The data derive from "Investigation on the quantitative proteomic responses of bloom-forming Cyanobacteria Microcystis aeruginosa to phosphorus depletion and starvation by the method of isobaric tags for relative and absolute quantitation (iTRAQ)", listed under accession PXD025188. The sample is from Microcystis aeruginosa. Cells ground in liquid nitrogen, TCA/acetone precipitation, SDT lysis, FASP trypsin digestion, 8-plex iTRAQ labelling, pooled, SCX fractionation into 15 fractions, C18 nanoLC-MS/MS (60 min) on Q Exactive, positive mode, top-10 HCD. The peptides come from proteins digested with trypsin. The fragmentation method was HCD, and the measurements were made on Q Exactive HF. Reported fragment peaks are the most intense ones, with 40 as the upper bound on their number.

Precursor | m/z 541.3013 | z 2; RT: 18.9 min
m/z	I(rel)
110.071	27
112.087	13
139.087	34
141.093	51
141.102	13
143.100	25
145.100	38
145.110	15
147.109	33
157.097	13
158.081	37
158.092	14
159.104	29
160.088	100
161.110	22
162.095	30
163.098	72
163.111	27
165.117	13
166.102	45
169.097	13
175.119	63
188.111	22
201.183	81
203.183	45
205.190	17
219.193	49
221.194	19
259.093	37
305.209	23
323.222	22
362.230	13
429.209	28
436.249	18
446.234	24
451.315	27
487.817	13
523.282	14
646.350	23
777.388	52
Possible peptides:
1) [iTRAQ8plex]-MSLPSSR, fairly confident
PTMs: an iTRAQ 8-plex tag on the N-terminus | Error: -2.2 ppm | Bonds covered: 4 of 6
Assigned peaks: Imm-R-NH3 at 112.087, y1-NH3 at 158.092, y1 at 175.119, y4-NH3 at 429.209, b1 at 436.249, y4 at 446.234, b2 at 523.282, y6 at 646.350